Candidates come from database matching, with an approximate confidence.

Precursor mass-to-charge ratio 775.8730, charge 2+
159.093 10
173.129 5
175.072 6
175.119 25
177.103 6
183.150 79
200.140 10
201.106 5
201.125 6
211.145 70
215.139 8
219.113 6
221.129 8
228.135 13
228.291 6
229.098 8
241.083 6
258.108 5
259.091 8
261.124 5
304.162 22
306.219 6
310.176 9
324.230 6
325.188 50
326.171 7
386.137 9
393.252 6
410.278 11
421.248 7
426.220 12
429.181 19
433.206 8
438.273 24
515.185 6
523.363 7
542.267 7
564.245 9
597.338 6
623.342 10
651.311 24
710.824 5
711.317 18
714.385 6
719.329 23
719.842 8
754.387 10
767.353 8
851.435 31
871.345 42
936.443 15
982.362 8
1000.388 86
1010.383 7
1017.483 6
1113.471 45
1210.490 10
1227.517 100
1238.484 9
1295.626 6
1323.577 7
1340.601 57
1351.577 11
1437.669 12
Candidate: LPLNIEC[+57.0215]FMEER, 99%
Modified residues: carbamidomethylation on C7
Formula: C67H107N17O21S2
Monoisotopic mass: 1549.7269 Da
Share of listed intensity explained: 69%
Taxon: Bombyx mori
Neutral mass: 1549.731 Da
Order taken from the database: none
Assigned peaks: 175.12 = y1 | 183.15 = a2 | 200.14 = internal LN-28 | 211.15 = b2 | 228.14 = internal LN | 241.08 = internal EE-18 | 259.09 = internal EE | 304.16 = y2 | 306.22 = b3-18 | 324.23 = b3 | 325.19 = internal PLN | 410.28 = a4 | 421.25 = b4-17 | 433.21 = y3 | 438.27 = b4 | 564.25 = y4 | 710.82 = y11-17^2 | 711.32 = y5 | 719.33 = y11^2 | 767.35 = precursor-17^2 | 871.35 = y6 | 1000.39 = y7 | 1113.47 = y8 | 1210.49 = y9-17 | 1227.52 = y9 | 1323.58 = y10-17 | 1340.60 = y10
Apparently also in the isolation window: SSTDFAFFKEDSLPMAEIYK, charge 3, m/z 776.04; its peaks: 175.07 = b2 | 310.18 = y2 | 623.34 = y5 | 754.39 = y6 | 851.44 = y7 | 1295.63 = y11

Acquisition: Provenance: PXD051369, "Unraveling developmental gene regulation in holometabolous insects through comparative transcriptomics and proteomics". The analysed material came from Bombyx mori. Sample details: material: whole animal; time: pupa, day 3 post-pupation; stage: pupa. The enzyme used for digestion was trypsin. The measurements used Orbitrap Exploris 480 as the mass spectrometer and HCD for fragmentation.